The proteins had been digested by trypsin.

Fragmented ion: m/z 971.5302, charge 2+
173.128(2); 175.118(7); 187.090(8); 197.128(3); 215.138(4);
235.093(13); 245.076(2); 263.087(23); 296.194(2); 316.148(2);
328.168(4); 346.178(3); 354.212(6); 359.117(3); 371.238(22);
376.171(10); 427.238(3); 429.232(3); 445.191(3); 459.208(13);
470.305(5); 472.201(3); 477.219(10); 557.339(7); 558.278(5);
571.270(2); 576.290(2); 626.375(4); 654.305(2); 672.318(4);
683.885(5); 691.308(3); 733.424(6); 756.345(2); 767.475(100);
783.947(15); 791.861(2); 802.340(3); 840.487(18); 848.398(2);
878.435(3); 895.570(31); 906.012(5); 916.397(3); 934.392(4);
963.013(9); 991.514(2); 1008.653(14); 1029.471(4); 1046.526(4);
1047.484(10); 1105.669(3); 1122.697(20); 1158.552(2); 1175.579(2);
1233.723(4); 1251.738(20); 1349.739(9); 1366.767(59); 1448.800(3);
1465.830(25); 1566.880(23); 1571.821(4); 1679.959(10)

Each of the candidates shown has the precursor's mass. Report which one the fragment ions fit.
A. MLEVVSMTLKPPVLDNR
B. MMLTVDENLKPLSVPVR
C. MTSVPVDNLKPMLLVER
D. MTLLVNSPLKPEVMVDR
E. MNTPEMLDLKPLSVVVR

B fits best. Matches among the b and y ions: 2 for A, 28 for B, 2 for C, 3 for D and 2 for E.

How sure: 99%
Peak identities:
175.12 y1
197.13 internal VP
215.14 internal LT
235.09 a2
245.08 b2-H2O
263.09 b2
296.19 internal VPV
316.15 internal TVD
328.17 internal MLT-H2O
346.18 internal MLT
354.21 y3-NH3
359.12 internal DEN
371.24 y3
376.17 b3
429.23 internal LTVD
445.19 internal TVDE
459.21 b4-H2O
470.31 y4
472.20 internal DENL
477.22 b4
557.34 y5
558.28 b5-H2O
576.29 b5
626.38 y11^2
683.89 y12^2
691.31 b6
733.42 y13^2
767.48 y7
783.95 y14^2
802.34 b7-H2O
840.49 y15^2
895.57 y8
906.01 y16^2
916.40 b8-H2O
934.39 b8
963.01 prec-NH3^2
1008.65 y9
1029.47 b9-H2O
1047.48 b9
1105.67 y10-NH3
1122.70 y10
1158.55 b10-NH3
1175.58 b10
1233.72 y11-H2O
1251.74 y11
1349.74 y12-NH3
1366.77 y12
1448.80 y13-NH3
1465.83 y13
1566.88 y14
1571.82 b14
1679.96 y15